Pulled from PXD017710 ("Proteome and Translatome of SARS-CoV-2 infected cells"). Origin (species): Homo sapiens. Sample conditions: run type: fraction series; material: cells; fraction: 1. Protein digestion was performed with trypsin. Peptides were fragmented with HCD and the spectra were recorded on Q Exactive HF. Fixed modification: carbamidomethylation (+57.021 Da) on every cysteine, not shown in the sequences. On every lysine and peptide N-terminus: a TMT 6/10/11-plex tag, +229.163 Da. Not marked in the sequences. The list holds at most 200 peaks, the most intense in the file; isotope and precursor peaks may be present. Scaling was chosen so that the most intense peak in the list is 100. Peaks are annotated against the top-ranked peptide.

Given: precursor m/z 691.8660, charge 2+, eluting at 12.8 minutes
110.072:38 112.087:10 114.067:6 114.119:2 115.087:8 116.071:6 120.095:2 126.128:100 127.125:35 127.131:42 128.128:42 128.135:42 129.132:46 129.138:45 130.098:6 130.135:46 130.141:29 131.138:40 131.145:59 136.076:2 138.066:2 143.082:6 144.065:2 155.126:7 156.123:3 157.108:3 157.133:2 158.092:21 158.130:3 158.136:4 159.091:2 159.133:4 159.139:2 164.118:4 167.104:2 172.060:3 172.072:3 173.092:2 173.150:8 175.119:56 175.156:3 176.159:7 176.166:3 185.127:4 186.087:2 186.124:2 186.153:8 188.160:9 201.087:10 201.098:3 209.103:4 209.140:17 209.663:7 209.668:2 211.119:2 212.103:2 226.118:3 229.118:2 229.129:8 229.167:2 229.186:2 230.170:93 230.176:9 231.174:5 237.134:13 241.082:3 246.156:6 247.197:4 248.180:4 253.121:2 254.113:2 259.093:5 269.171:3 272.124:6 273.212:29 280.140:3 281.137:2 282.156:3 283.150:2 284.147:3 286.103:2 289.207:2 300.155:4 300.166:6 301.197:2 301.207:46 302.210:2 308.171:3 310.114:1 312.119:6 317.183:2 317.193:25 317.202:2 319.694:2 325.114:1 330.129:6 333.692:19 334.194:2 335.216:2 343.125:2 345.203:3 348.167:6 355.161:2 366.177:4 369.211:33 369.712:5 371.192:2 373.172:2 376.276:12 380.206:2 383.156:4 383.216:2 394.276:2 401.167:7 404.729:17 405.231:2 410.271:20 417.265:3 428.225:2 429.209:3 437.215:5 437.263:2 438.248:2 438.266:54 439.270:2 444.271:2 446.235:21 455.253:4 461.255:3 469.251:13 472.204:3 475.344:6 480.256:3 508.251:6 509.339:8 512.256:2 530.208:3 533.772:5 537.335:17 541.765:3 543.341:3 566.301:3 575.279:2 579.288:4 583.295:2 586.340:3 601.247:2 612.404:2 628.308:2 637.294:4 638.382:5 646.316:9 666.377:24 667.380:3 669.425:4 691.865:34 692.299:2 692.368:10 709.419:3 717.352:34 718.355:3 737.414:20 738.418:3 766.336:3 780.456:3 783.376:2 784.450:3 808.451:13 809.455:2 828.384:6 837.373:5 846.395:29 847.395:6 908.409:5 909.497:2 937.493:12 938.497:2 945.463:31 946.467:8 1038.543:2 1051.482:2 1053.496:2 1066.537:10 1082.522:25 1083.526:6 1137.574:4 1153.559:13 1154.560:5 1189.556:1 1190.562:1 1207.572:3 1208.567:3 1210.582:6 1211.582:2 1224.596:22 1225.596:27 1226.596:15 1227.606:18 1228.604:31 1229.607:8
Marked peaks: y1+ +R 175.119; y2+ +A 246.156; y3+ +A 317.193; y4+ +E 446.235; y5+ +E 575.279; y6+ +A 646.316; y7+ +A 717.352; y8+ +E 846.395; y9+ +V 945.463; y10+ +H 1082.522; y10++ 541.765; b1+ +A 301.207; b2+ +H 438.266; b3+ +V 537.335; b4+ +E 666.377; b5+ +A 737.414; b5++ 369.211; b6+ +A 808.451; b6++ 404.729; b7+ +E 937.493; b7++ 469.251; b8+ +E 1066.537; b8++ 533.772; b9+ +A 1137.574; y1-H2O+ 157.108; y1-NH3+ 158.092; y2-NH3+ 229.129; y3-NH3+ 300.166; y4-H2O+ 428.225; y4-NH3+ 429.209; y6-H2O+ 628.308; y8-H2O+ 828.384; a1+ 273.212; a2+ 410.271; a3+ 509.339; a4+ 638.382; a5+ 709.419; a6+ 780.456; a7+ 909.497; a8+ 1038.543; p++ 691.865; int. AA-CO 115.087; int. AA 143.082; int. EA-CO 173.092; int. EA 201.087; int. HV-CO 209.140; int. VE 229.118; int. HV 237.134; int. EE-H2O 241.082; int. EAA-H2O 254.113; int. EE 259.093; int. EAA 272.124; int. VEA 300.155; int. AEE-H2O 312.119; int. AEE 330.129; int. HVE-H2O 348.167; int. HVE 366.177; int. VEAA 371.192; int. EAAE 401.167; int. HVEA 437.215; immonium H 110.072; immonium R-NH3 112.087; intact tag 230.170; reporter ion 126.128; reporter ion 127.125; reporter ion 127.131; reporter ion 128.128; reporter ion 128.135; reporter ion 129.132; reporter ion 129.138; reporter ion 130.135; reporter ion 130.141; reporter ion 131.138; reporter ion 131.145; intact tag isotope 231.174; b1+ isotope 302.210; b5++ isotope 369.712; b6++ isotope 405.231; b2+ isotope 439.270; b4+ isotope 667.380; p++ isotope 692.368; y7+ isotope 718.355; b5+ isotope 738.418; b6+ isotope 809.455; y8+ isotope 847.395; b7+ isotope 938.497; y9+ isotope 946.467; y10+ isotope 1083.526
Matches:
- AHVEAAEEAAR (99%)
Calculated mass: 1381.7153 Da
Precursor error: +1.6 ppm
Bonds covered: 10 of 10
Source protein: E3 ubiquitin-protein ligase TRIM56 (TRIM56, Q9BRZ2)
Location: 279-289
Measured neutral mass: 1381.717 Da
Residues whose order the peaks leave open: none